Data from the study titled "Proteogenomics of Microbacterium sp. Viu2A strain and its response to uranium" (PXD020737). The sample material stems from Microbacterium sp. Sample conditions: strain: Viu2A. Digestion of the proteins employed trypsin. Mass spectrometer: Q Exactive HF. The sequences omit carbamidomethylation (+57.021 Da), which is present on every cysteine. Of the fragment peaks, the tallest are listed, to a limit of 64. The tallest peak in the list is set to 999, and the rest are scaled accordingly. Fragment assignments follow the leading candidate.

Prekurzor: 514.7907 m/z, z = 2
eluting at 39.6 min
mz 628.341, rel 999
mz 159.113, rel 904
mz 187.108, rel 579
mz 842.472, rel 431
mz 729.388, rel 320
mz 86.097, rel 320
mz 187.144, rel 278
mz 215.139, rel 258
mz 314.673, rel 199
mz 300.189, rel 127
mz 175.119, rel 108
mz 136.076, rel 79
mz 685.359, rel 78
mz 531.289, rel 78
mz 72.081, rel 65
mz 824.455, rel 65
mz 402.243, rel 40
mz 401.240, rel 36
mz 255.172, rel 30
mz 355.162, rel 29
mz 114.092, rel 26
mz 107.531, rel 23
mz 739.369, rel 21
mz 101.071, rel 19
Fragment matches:
- y1, 175.119
- y3, 402.243
- y4, 531.289
- y5, 628.341
- y5(2+), 314.673
- y6, 729.388
- y7, 842.472
- b2, 187.108
- b3, 300.189
- b4, 401.240
- y7-H2O, 824.455
- a2, 159.113
- internal LT-CO, 187.144
- internal LT, 215.139
- internal PEQ, 355.162
- imm. V, 72.081
- imm. L/I, 86.097
- imm. Q, 101.071
Candidates, best first: {"SVLTPEQVR": "very strong"}
Mass error: +0.6 ppm; Explained intensity: 95%; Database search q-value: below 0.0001; Measured neutral mass: 1027.567 Da; Residues the ladder does not order: S1-V2, Q7-V8